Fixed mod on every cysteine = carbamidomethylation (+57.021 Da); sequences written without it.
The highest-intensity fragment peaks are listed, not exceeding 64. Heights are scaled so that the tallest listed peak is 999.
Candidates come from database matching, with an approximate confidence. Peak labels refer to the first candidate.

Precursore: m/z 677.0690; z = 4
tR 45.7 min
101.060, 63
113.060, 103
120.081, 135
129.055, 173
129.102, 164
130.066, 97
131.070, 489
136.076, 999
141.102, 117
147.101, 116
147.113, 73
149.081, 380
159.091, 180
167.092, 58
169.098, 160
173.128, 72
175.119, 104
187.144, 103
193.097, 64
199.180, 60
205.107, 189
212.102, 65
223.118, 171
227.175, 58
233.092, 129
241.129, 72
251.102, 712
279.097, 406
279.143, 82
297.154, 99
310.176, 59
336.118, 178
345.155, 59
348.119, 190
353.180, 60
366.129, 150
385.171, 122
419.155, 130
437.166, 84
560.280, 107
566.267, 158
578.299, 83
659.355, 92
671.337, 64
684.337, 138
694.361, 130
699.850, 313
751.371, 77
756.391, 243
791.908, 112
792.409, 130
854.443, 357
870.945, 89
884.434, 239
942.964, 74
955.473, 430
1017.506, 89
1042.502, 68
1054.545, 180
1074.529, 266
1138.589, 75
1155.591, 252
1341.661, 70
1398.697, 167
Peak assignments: 175.119: y1 +R; 566.267: y4 +NNY; 694.361: y5 +K; 884.434: y6 +W[Trp->Kynurenin]; 955.473: y7 +A; 1054.545: y8 +V; 1155.591: y9 +T; 578.299: y9^2+; 1341.661: y10 +W; 671.337: y10^2+; 1398.697: y11 +G; 699.850: y11^2+; 756.391: y12^2+ +L; 791.908: y13^2+ +A; 870.945: y15^2+ +GT; 942.964: y17^2+ +GS; 279.097: b2 +YD; 366.129: b3 +S; 437.166: b4 +A; 1042.502: y19-NH3^2+; 348.119: b3-H2O; 419.155: b4-H2O; 251.102: a2; 141.102: AP-CO internal; 169.098: AP internal; 345.155: GWT internal; 385.171: PATD internal; 136.076: immonium Y; 159.091: immonium W; 792.409: y13^2+ iso1
Peptide: YDSAPATDGSGTALGWTVAW[Trp->Kynurenin]KNNYR
Chance of being right: 90%
Alternatives: none in contention
Modifications: oxidation to kynurenine on W20; Elemental formula: C119H173N33O40; Calculated monoisotopic mass: 2704.2518 Da; Intensity explained: 58%; Protein: Streptavidin (P22629); Species: Streptomyces avidinii; Neutral mass: 2704.247 Da; Order not fixed by the main ion series: Y1-D2, P5-D8, G9-S10, G11-T12, N22-Y24

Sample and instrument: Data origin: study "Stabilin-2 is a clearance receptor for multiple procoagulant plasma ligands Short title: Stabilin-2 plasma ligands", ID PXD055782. This one is from Homo sapiens. Sample details: material: cultured cells incubated with human plasma; treatment: human plasma and biotin (TurboID proximity labeling); extract: streptavidin pull-down of biotinylated proteins. Digestion was done with trypsin. The peptide ions were fragmented by HCD; the mass spectrometer was Q Exactive.